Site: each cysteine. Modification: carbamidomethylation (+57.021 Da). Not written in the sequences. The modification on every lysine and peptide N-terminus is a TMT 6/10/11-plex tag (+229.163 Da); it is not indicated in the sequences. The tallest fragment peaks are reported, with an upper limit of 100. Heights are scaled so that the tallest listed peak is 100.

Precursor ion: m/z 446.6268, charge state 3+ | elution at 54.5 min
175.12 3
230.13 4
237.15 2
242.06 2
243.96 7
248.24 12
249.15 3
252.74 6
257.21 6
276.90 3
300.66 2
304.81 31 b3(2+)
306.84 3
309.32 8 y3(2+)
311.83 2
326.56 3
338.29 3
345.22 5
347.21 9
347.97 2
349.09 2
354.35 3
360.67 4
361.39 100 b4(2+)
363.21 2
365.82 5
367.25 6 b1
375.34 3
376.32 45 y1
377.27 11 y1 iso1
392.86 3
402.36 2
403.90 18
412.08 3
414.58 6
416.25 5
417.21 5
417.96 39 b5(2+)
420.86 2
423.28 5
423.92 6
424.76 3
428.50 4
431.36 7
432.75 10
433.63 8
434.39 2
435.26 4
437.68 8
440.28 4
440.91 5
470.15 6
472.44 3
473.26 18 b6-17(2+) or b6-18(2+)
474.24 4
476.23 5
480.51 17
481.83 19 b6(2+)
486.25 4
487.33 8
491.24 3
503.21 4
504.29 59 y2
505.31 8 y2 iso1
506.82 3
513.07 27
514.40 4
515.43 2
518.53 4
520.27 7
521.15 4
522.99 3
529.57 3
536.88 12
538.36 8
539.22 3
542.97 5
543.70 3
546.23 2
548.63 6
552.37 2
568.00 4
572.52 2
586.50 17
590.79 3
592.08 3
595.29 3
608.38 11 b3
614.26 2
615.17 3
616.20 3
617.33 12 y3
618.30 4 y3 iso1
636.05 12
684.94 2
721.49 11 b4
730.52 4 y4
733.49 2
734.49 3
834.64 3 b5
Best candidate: HIQLLQK
ID confidence: very high, 98%
Mods: only the fixed ones
Chemical formula: C56[13C]8H110N14[15N]2O14
Precursor error: -0.8 ppm
Bond coverage: 5 of 6
Source protein: Fibrinogen alpha chain (FGA, P02671)
Taxon: Homo sapiens
Measured neutral mass: 1336.859 Da
Residues the ladder does not order: I2-Q3

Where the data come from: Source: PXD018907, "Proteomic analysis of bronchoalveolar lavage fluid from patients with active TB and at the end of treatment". Sample from Homo sapiens. Sample details: material: bronchoalveolar lavage fluid supernatant; mixed groups: active TB pretreatment and end of treatment in one TMT set; extract: albumin and IgG depleted, C18 StageTip fractionated peptides; fraction: fraction 8. The digest was prepared with trypsin. Instrument used: Orbitrap Fusion Lumos. Fragmentation used: CID. Fragment tolerance: 0.5 m/z.